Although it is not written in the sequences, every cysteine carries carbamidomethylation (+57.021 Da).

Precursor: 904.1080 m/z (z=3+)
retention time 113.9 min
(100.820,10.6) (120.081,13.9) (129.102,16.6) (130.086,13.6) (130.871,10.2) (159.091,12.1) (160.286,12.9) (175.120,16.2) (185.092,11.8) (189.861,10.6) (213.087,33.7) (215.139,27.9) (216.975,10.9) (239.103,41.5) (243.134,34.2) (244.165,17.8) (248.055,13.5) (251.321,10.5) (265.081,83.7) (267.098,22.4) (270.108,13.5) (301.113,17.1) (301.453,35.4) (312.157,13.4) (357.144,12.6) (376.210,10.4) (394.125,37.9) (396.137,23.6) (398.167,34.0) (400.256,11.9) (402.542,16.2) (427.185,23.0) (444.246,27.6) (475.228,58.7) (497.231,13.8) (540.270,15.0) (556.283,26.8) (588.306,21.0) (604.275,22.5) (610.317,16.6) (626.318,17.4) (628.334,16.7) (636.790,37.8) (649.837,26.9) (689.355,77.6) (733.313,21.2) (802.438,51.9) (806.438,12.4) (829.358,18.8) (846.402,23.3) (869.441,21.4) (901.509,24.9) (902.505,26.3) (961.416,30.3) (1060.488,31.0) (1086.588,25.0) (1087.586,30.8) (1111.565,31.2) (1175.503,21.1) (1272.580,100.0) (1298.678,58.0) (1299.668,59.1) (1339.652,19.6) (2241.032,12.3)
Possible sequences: {"LEGDLKGPSVDVEVPDVDLECPEAK": "strong, 90%"}
PTMs: only the fixed ones | Molecular formula: C116H188N28O44S | Theoretical neutral mass: 2709.3055 Da | Precursor error: -1.2 ppm | Matched intensity: 30% | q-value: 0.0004 | Observed mass: 2709.302 Da
Assigned peaks: [(444.25, "y4"), (604.28, "y5"), (733.31, "y6"), (846.40, "y7"), (961.42, "y8"), (1060.49, "y9"), (1175.50, "y10"), (1272.58, "y11"), (636.79, "y11 2+"), (243.13, "b2"), (1111.57, "b11"), (556.28, "b11 2+"), (1339.65, "b13"), (129.10, "y1-H2O"), (130.09, "y1-NH3"), (215.14, "a2"), (312.16, "VPD internal")]

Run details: Taxonomy: Sus scrofa domesticus. Cleaved with trypsin. Spectra from Q Exactive HF, fragmentation method HCD.